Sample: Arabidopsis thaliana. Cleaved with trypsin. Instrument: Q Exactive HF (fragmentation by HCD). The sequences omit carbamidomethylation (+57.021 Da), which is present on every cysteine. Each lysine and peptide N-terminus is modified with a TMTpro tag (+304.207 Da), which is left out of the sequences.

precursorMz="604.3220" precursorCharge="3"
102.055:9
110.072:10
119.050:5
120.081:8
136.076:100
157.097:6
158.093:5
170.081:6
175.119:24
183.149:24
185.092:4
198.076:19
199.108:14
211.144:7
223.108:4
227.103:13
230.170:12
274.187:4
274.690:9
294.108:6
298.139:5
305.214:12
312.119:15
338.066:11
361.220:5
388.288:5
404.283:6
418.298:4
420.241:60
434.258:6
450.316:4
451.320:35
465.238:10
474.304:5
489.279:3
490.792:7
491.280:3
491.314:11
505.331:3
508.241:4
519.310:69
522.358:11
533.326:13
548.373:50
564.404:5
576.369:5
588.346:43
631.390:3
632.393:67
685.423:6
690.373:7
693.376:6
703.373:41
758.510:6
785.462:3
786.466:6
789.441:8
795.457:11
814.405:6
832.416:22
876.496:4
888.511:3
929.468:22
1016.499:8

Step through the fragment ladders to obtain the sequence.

Precursor m/z 604.3220 at 3+ works out to 1809.944 Da neutral mass.

We read the y series from the C-terminus, starting from water plus a proton (19.018):
y1 175.119: +156.101 = R
y2 274.187: +99.068 = V
y3 361.220: +87.033 = S
y4 474.304: +113.084 = L/I
y5 588.346: +114.042 = N
y6 703.373: +115.027 = possibly D
y7 832.416: +129.043 = E
y8 929.468: +97.052 = P
y9 1016.499: +87.031 = S
From: last y ion; to: whole peptide (MH+); difference: 794.45 = a gap that this step does not resolve

b ions in order from the N-terminus, measured from a proton (1.007):
b1 420.241: +419.234 = D with the terminal +304.21
b2 519.310: +99.069 = V
b3 632.393: +113.083 = L/I
b4 795.457: +163.064 = Y

Putting the steps together: DVLYSPE[115.027 Da]NLSVR. This is not a full sequence. Mass does not tell L from I, so L stands for either.

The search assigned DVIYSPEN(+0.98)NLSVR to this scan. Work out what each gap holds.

115.027 = N(+0.98) (calculated 115.027)
Calculated mass 1809.943 Da; observed 1809.944 Da.

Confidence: 98%
Peak labels:
- y1 +R, 175.119
- y2 +V, 274.187
- y3 +S, 361.220
- y4 +L, 474.304
- y5 +N, 588.346
- y6 +N(+0.98), 703.373
- y7 +E, 832.416
- y8 +P, 929.468
- y8++, 465.238
- y9 +S, 1016.499
- b1 +D, 420.241
- b2 +V, 519.310
- b3 +I, 632.393
- b4 +Y, 795.457
- y1-NH3, 158.093
- y7-H2O, 814.405
- a2, 491.314
- int(SP-CO), 157.097
- int(SP), 185.092
- int(PE-CO), 199.108
- int(PE), 227.103
- E immonium, 102.055
- Y immonium, 136.076
- cleaved tag, 305.214